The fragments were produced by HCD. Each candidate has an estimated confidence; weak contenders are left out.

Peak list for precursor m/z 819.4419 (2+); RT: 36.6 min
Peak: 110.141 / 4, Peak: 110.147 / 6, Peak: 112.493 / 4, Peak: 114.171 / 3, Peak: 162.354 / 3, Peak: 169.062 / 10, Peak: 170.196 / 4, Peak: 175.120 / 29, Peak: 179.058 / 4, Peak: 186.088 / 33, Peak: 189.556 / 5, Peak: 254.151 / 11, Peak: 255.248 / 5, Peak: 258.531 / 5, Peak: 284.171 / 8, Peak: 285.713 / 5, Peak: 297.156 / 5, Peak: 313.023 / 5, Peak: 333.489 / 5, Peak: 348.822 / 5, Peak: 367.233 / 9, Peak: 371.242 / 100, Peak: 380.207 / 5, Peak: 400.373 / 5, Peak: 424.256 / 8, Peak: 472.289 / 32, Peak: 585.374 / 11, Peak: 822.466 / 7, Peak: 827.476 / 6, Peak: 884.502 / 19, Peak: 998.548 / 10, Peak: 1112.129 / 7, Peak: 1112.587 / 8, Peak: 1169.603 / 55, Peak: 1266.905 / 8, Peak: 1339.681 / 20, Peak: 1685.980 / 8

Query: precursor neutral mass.
The neutral mass is 1636.869 Da, from (m/z − 1.00728) × 2.

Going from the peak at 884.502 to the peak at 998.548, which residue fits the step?
Gap of 114.046 observed, consistent with residue mass 114.043 for asparagine (N).

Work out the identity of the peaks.
175.120 [y1+ +R]; 371.242 [y3+ +PV]; 472.289 [y4+ +T]; 585.374 [y5+ +L]; 827.476 [y7+ +NQ]; 884.502 [y8+ +G]; 998.548 [y9+ +N]; 1112.587 [y10+ +N]; 1169.603 [y11+ +G]; 186.088 [b2+ +GQ]; 169.062 [b2-NH3+]

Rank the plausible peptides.
1. GQLGLGNNGNQLTPVR [confident, 99%]

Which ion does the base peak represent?
The peak at m/z 371.242 is y3+: the last 3 residues (PVR), charge 1+.

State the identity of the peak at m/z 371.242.
The ion at m/z 371.242 is y3+, corresponding to the last 3 residues (PVR), charge 1+.

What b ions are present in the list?
b2.